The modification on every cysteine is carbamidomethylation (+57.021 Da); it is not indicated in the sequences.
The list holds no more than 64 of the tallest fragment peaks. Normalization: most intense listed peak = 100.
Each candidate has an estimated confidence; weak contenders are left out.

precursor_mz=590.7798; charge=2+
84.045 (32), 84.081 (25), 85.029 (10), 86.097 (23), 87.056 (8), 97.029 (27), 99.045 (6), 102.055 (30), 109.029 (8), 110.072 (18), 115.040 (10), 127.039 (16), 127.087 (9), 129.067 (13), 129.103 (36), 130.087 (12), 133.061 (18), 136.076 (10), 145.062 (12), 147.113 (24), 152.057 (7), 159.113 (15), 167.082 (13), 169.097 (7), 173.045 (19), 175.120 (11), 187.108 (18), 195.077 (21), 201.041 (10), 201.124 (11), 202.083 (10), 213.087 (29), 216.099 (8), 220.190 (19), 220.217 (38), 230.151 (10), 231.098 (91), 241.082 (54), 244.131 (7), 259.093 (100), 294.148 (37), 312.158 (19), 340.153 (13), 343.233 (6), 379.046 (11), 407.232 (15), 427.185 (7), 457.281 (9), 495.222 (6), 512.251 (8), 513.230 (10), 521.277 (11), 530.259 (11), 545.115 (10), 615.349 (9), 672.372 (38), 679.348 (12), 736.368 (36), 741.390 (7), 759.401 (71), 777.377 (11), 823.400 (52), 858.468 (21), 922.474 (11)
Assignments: y1 (147.113) | y2 (294.148) | y3 (407.232) | y4 (521.277) | y6 (679.348) | y7 (736.368) | y8 (823.400) | y9 (922.474) | b2 (259.093) | y1-H2O (129.103) | y1-NH3 (130.087) | y2-CH4SO (230.151) | y3-CH4SO (343.233) | y4-CH4SO (457.281) | y6-CH4SO (615.349) | y7-CH4SO (672.372) | y8-CH4SO (759.401) | y9-CH4SO (858.468) | b2-H2O (241.082) | b3-H2O (340.153) | b4-H2O (427.185) | a1 (102.055) | a2 (231.098) | internal SG (145.062) | internal VS-CO (159.113) | internal VS-H2O (169.097) | internal VS (187.108) | internal SGG (202.083) | internal TN (216.099) | internal VSG (244.131) | Imm-E-H2O (84.045) | Imm-K-NH3 (84.081) | Imm-L/I (86.097) | Imm-N (87.056)
Possible identities:
1) EEVSGGTNLM[Oxidation]K | 0.99
Chemical formula: C47H81N13O20S | Calculated mass: 1179.5442 Da | Error: +0.8 ppm | Intensity explained: 68% | Bonds covered: 8 of 10 | Taxon: Plasmodium falciparum | Neutral mass: 1179.545 Da | Order not fixed by the main ion series: G6-T7

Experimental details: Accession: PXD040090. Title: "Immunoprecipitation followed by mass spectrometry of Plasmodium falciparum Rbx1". The sample under study is from Plasmodium falciparum 3D7. The sample: treatment: Myc-Trap immunoprecipitation; extract: anti-Myc immunoprecipitate eluate. Digest: trypsin. Peptides were fragmented with HCD and the spectra were recorded on Q Exactive HF.